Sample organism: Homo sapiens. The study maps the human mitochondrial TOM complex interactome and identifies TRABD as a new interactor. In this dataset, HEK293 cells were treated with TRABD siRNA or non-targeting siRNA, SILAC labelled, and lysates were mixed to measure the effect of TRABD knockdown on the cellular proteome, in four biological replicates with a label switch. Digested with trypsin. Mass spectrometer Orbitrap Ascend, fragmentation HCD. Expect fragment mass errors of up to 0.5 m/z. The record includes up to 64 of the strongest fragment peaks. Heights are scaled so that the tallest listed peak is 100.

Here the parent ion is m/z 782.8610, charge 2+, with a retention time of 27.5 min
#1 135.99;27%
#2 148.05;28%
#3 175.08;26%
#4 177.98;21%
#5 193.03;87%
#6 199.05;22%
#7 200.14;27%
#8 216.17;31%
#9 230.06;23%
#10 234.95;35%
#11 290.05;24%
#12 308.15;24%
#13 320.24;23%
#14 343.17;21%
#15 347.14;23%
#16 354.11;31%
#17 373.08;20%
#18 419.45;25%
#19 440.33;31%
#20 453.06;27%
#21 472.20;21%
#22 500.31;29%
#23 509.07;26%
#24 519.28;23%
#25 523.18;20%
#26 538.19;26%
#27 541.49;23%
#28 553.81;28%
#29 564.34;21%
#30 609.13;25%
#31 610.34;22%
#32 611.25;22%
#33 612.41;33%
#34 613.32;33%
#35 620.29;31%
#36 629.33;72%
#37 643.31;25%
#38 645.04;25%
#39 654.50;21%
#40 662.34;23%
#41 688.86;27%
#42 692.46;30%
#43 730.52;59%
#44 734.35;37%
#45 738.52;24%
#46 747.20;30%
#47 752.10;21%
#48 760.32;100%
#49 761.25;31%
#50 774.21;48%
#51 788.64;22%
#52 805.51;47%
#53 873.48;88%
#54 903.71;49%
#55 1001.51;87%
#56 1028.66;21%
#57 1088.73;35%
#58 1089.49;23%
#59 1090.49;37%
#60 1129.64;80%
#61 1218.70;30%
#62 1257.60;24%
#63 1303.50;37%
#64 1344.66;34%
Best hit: (+57.02)-YSQQQLMETSHR - moderate, 80%
Precursor neutral mass: 1563.707 Da
Assigned peaks: 135.99 is imm. Y | 175.08 is y1 | 193.03 is a1 | 290.05 is b2-H2O | 308.15 is b2 | 500.31 is y4 | 564.34 is b4 | 629.33 is y5 | 692.46 is b5 | 760.32 is y6 | 761.25 is y6+i | 774.21 is prec-H2O^2 | 805.51 is b6 | 873.48 is y7 | 1001.51 is y8 | 1129.64 is y9 | 1257.60 is y10 | 1344.66 is y11